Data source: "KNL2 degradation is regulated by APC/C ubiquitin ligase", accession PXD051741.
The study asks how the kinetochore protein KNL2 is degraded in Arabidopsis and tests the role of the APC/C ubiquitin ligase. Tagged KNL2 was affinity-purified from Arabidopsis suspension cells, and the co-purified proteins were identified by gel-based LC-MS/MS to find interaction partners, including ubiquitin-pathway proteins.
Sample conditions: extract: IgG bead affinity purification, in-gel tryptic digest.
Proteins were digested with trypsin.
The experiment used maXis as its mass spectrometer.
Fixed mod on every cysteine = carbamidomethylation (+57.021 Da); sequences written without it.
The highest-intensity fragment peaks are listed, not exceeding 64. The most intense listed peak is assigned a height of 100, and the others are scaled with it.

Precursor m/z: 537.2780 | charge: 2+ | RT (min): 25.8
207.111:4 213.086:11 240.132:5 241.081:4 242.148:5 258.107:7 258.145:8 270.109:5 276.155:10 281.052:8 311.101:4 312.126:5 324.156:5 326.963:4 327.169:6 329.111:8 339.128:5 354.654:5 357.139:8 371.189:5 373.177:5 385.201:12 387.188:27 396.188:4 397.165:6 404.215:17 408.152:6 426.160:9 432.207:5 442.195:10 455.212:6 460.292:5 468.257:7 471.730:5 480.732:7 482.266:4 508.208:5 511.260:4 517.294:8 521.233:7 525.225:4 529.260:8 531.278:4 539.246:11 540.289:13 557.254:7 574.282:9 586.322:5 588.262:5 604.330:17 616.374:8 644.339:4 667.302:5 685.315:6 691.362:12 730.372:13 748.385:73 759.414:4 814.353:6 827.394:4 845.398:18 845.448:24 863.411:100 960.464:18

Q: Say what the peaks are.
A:
213.086: internal-PD
242.148: internal-LQ
258.107: internal-QE
258.145: y2-H2O
270.109: internal-PDG
276.155: y2
357.139: internal-PDGS
371.189: internal-LQE
387.188: y3-NH3
404.215: y3
432.207: y8++
471.730: y9-H2O++
480.732: y9++
517.294: y4
529.260: a6
539.246: b6-H2O
557.254: b6
586.322: y5-H2O
604.330: y5
691.362: y6
730.372: y7-H2O
748.385: y7
845.398: y8-H2O
863.411: y8
960.464: y9

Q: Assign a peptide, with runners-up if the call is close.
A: LPDGSSLQEK
Conf.: almost certain
Lower-ranked matches: nothing close

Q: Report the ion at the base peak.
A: The identity of the m/z 863.411 peak is y8: the last 8 residues (DGSSLQEK), charge 1+.

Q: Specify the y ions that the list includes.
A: y2, y3, y4, y5, y6, y7, y8 and y9.